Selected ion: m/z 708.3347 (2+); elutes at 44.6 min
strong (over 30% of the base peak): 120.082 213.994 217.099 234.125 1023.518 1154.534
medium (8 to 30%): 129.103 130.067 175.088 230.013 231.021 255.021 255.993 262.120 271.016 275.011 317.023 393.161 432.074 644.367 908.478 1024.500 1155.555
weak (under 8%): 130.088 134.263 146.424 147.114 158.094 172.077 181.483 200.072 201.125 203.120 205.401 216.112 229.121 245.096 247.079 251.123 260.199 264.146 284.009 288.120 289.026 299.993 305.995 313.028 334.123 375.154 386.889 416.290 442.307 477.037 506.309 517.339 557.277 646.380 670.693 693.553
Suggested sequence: NFMDFDETGVLK
Estimated probability: 0.99
Competing matches: n/a
Modified residues: none
Theoretical neutral mass: 1414.6439 Da
Error: +7.8 ppm
Bonds covered: 8 of 11
Protein: Cytosolic 5'-nucleotidase 3A (NT5C3A, Q9H0P0)
Position in protein: 229-240
Organism: Homo sapiens
Residues the ladder does not order: N1-F2, F5-D6, G9-V10
Labelled peaks: 120.082 -> imm(F) | 129.103 -> y1-H2O | 130.088 -> y1-NH3 | 147.114 -> y1 | 234.125 -> a2 | 245.096 -> b2-NH3 | 247.079 -> internal MD | 260.199 -> y2 | 262.120 -> b2 | 288.120 -> internal ETG | 375.154 -> b3-H2O | 393.161 -> b3 | 416.290 -> y4 | 517.339 -> y5 | 646.380 -> y6 | 908.478 -> y8

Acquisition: The sample material stems from Homo sapiens. The experiment used HCD for fragmentation.